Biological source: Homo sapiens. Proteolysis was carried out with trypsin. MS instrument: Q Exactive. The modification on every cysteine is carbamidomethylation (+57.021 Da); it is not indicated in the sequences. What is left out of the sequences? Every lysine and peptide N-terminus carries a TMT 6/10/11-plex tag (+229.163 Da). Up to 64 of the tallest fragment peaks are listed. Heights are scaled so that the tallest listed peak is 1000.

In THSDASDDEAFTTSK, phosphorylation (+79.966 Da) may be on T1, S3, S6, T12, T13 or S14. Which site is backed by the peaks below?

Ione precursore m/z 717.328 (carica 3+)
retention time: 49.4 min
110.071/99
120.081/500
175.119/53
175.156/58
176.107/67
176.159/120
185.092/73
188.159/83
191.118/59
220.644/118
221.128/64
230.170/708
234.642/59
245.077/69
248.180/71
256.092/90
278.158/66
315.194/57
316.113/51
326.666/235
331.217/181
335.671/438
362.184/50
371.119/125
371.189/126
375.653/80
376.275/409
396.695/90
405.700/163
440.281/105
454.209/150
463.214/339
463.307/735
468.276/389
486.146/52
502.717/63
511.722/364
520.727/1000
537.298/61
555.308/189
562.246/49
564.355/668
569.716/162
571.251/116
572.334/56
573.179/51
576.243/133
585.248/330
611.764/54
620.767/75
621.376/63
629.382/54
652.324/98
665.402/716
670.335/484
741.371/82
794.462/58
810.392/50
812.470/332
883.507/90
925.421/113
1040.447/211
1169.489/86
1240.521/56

S6 bears the modification, and the peptide is THSDAS[+79.9663]DDEAFTTSK. Ion evidence (b4++ at 335.671, b3 at 555.308 and b4 at 670.335) fits S6, not S3. The evidence from b4++ at 335.671, b2 at 468.276 and b4 at 670.335 fits S6 and not T1. Evidence: b8++ at 569.716, y4 at 665.402 and y5 at 812.470. Fits S6. Does not fit T12.

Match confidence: very high, 99%
Labelled peaks: 110.071 imm(H); 120.081 imm(F); 230.170 cleaved tag; 234.642 b2++; 245.077 DE internal; 278.158 b3++; 316.113 DEA internal; 326.666 b4-H2O++; 331.217 b1; 335.671 b4++; 362.184 b5-H2O++; 371.189 b5++; 376.275 y1; 405.700 b6-H3PO4++; 440.281 a2; 463.214 b7-H3PO4++; 463.307 y2; 468.276 b2; 520.727 b8-H3PO4++; 537.298 b3-H2O; 555.308 b3; 564.355 y3; 569.716 b8++; 585.248 b9-H3PO4++; 620.767 b10-H3PO4++; 652.324 b4-H2O; 665.402 y4; 670.335 b4; 741.371 b5; 794.462 y5-H2O; 810.392 b6-H3PO4; 812.470 y5; 883.507 y6; 925.421 b7-H3PO4; 1040.447 b8-H3PO4; 1169.489 b9-H3PO4; 1240.521 b10-H3PO4